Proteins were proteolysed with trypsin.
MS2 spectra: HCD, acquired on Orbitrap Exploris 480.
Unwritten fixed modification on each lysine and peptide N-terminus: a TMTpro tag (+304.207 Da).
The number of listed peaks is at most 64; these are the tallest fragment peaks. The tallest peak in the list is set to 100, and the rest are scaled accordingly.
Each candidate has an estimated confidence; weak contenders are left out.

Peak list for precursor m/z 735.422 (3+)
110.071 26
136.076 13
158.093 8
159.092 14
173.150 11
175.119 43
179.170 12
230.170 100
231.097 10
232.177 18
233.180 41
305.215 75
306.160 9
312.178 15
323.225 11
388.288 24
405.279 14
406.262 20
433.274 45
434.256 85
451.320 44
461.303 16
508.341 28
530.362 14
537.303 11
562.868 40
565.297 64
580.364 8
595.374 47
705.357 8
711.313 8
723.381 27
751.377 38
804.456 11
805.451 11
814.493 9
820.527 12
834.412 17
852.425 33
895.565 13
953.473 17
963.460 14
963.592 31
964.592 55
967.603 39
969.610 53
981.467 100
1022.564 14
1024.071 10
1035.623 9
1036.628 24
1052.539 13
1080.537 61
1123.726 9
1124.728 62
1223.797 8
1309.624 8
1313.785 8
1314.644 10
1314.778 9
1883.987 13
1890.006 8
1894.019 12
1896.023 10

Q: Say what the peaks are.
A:
451.320 y1 +K
508.341 y2 +G
595.374 y3 +S
1124.728 y5 +PK
562.868 y5++
1223.797 y6 +V
434.256 b1 +E
565.297 b2 +M
751.377 b3 +W
852.425 b4 +T
981.467 b5 +E
1080.537 b6 +V
805.451 b8++ +PK
834.412 b4-H2O
963.460 b5-H2O
406.262 a1
537.303 a2
723.381 a3
953.473 a5
1052.539 a6
231.097 int TE
530.362 int PK
159.092 immonium W
305.215 whole tag

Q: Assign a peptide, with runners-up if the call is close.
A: EMWTEVPKSGK (confidence 0.99)

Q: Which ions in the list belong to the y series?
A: y1, y2, y3, y5 and y6.